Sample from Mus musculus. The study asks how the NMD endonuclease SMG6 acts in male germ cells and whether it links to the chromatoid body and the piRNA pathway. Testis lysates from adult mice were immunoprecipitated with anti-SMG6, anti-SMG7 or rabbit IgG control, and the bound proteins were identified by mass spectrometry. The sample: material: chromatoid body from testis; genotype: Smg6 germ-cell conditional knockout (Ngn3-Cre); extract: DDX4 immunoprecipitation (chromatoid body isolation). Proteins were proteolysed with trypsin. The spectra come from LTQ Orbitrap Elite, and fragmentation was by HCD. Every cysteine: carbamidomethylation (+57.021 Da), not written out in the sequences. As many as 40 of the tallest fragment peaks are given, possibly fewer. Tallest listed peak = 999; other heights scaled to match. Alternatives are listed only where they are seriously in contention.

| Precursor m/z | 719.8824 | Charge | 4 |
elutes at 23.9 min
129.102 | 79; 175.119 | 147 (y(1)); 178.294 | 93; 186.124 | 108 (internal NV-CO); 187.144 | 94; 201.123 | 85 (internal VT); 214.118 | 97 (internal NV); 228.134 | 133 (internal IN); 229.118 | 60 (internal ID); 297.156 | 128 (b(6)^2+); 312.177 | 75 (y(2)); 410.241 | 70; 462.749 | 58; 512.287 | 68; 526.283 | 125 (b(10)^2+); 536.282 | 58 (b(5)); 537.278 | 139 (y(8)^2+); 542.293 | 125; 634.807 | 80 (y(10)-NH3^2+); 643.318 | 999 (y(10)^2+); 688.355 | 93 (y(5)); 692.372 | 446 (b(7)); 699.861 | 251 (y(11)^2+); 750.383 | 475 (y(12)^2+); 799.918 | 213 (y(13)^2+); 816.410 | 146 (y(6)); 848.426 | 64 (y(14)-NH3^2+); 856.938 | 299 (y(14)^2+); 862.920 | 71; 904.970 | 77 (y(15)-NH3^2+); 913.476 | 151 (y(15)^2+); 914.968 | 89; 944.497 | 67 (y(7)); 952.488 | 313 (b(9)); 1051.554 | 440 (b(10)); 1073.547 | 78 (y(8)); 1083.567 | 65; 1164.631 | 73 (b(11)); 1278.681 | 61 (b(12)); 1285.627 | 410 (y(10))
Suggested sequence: GIDIHGVPYVINVTLPDEKQNYVHR (0.99)
Modifications: none
Molecular formula: C130H202N36O38
Monoisotopic mass: 2875.4981 Da
Matched intensity: 88%
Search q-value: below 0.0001
From protein: ATP-dependent RNA helicase DDX1 (Ddx1, Q91VR5)
Protein positions: 578-602
Species: Mus musculus
Measured neutral mass: 2875.500 Da